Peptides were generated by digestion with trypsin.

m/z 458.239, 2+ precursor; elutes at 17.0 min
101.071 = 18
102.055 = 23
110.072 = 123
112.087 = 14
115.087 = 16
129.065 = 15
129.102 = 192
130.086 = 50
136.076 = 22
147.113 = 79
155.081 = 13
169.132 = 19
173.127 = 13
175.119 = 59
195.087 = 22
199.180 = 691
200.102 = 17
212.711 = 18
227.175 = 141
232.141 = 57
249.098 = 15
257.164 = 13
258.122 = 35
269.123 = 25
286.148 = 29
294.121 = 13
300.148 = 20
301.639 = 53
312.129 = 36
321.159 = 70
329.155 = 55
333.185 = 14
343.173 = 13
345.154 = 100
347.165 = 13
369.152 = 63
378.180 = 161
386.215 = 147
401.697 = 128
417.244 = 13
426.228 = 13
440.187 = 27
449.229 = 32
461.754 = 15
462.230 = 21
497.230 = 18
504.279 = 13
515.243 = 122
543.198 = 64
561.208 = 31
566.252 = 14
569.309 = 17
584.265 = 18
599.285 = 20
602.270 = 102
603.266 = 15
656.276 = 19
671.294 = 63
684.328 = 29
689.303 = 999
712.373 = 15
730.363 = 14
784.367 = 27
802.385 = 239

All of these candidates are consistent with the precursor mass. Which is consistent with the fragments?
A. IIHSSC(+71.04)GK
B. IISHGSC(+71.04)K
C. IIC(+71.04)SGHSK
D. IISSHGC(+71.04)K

D
Per candidate, the matched b and y ions number 7 for A, 9 for B, 6 for C and 12 for D.

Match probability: 90%
Interpreted peaks:
147.113 y1
321.159 y2
378.180 y3
515.243 y4
258.122 y4^2
602.270 y5
301.639 y5^2
689.303 y6
345.154 y6^2
802.385 y7
401.697 y7^2
227.175 b2
129.102 y1-H2O
130.086 y1-NH3
497.230 y4-H2O
584.265 y5-H2O
671.294 y6-H2O
199.180 a2
449.229 p-H2O^2
195.087 int(HG)
294.121 int(SSH-H2O)
312.129 int(SSH)
369.152 int(SSHG)
110.072 immonium H